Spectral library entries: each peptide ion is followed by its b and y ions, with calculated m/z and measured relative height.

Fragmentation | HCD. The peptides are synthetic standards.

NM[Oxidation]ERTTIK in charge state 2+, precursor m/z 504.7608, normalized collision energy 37
147.11;1000(y_1) 260.20;189(y_2) 262.09;70(b_2) 375.17;59(b_6^2) 447.74;63(y_7^2) 618.39;74(y_5) 747.44;125(y_6) 749.32;405(b_6)
862.41;144(b_7) 894.47;51(y_7)

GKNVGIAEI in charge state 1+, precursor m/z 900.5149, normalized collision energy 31
186.12;549(b_2) 300.17;320(b_3) 399.24;551(b_4) 456.26;348(b_5) 569.34;1000(b_6) 640.38;461(b_7) 769.42;522(b_8)

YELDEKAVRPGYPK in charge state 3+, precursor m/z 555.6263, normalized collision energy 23
147.11;20(y_1) 244.17;52(y_2) 293.11;426(b_2) 406.20;26(b_3) 408.74;8(y_7^2) 444.26;22(y_8^2) 508.31;61(y_9^2) 521.22;21(b_4)
552.79;20(b_9^2) 561.30;24(y_5) 572.83;117(y_10^2) 629.82;6(b_11^2) 630.34;244(y_11^2) 650.27;9(b_5) 686.88;1000(y_12^2) 711.36;110(b_12^2)
717.40;8(y_6) 751.40;186(y_13^2) 759.88;15(b_13^2) 816.47;5(y_7) 887.51;8(y_8)